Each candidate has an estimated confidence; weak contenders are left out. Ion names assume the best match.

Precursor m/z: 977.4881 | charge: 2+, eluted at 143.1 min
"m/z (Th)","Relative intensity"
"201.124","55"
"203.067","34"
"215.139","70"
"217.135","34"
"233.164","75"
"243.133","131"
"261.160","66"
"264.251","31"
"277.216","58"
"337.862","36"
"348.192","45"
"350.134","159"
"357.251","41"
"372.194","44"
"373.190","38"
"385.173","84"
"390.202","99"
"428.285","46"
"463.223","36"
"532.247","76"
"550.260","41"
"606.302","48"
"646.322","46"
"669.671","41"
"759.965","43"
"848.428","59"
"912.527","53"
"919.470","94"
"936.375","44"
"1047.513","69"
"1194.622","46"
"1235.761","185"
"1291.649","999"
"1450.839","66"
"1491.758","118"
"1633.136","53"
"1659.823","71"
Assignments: 1291.649 (y11) | 350.134 (b3) | 1491.758 (y13) | 919.470 (y8) | 532.247 (b5-H2O) | 233.164 (int. FL-CO) | 1047.513 (y9) | 261.160 (int. FL) | 848.428 (y7) | 201.124 (int. LS) | 606.302 (y5) | 646.322 (y11++) | 348.192 (int. FLS) | 550.260 (b5) | 373.190 (int. PFQ) | 463.223 (b4) | 203.067 (b2)
Candidates, best first:
* SDFLSLPFQAIEC(+57.02)SLAR, probability 0.99
Mods: carbamidomethylation on C13 | Calculated mass: 1952.9666 Da | Bonds covered: 9 of 16 | Protein: Tudor and KH domain-containing protein (TDRKH, Q9Y2W6) | Protein positions: 407-423 | Species: Homo sapiens
Probable second peptide in the scan: EIFLSQPILLELEAPLK/2 at m/z 977.07, with 243.133 (b2) | 357.251 (y3) | 390.202 (b3) | 428.285 (y4) | 1235.761 (y11)

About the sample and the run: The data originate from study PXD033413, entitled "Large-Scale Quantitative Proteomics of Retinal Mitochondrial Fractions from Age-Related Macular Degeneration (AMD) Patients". The specimen is from Homo sapiens. Experimental condition: material: retinal pigment epithelium, organelle-enriched fraction; clinical group: early AMD (Minnesota Grading System stage 2). The peptides result from digestion with trypsin. Source instrument: Orbitrap Fusion Lumos.